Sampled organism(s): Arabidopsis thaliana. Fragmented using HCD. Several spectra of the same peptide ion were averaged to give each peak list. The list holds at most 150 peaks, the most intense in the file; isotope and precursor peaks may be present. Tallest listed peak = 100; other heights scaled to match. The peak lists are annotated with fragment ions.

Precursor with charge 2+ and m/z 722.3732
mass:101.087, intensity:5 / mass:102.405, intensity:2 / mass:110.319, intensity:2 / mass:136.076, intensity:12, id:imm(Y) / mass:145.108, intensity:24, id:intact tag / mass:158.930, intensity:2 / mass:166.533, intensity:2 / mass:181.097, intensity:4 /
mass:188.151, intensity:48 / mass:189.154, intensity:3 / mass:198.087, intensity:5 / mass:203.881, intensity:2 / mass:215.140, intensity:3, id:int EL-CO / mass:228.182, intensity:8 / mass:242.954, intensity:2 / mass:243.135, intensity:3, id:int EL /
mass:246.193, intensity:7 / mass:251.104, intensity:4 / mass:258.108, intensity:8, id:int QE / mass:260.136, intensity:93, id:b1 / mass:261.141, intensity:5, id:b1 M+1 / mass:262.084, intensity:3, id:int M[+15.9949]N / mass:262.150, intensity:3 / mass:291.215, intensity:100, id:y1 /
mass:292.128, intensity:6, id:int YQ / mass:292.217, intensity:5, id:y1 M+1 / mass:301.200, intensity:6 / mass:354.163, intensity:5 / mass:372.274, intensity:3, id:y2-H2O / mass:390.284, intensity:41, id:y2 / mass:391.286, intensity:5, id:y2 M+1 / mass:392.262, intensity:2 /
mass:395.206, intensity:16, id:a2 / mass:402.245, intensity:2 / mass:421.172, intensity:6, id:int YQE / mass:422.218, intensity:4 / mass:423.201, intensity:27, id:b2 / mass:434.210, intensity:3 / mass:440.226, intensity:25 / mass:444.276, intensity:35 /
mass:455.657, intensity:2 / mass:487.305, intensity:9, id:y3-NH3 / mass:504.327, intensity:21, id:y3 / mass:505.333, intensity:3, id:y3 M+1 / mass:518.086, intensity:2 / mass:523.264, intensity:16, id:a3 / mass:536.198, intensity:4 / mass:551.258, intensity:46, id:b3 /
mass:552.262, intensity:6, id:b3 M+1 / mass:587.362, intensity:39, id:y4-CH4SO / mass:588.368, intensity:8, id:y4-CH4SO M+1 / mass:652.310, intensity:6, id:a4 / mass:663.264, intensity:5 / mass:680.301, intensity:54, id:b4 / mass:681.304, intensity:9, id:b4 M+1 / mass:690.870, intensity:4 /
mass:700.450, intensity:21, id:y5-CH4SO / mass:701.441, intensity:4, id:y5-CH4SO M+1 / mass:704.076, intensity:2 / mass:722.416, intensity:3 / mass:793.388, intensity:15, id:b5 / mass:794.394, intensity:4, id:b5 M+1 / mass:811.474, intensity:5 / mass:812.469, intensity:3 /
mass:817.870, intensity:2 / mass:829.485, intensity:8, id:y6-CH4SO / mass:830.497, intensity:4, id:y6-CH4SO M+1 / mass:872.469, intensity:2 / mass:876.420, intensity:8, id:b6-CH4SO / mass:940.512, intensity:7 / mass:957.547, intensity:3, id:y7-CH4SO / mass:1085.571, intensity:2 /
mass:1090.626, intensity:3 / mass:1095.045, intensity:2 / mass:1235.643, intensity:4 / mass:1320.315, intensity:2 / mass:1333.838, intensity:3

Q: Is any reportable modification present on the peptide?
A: Yes, it carries an iTRAQ 4-plex tag on the N-terminus, oxidation on M6 and an iTRAQ 4-plex tag on K9.

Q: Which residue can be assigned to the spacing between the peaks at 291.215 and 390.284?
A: The spacing of 99.069 matches valine (V), whose residue mass is 99.068.

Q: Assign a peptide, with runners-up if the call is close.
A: [+144.1021]-DYQELM[+15.9949]NVK[+144.1021]
Probability: 99%

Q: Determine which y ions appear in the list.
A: y1, y2 and y3.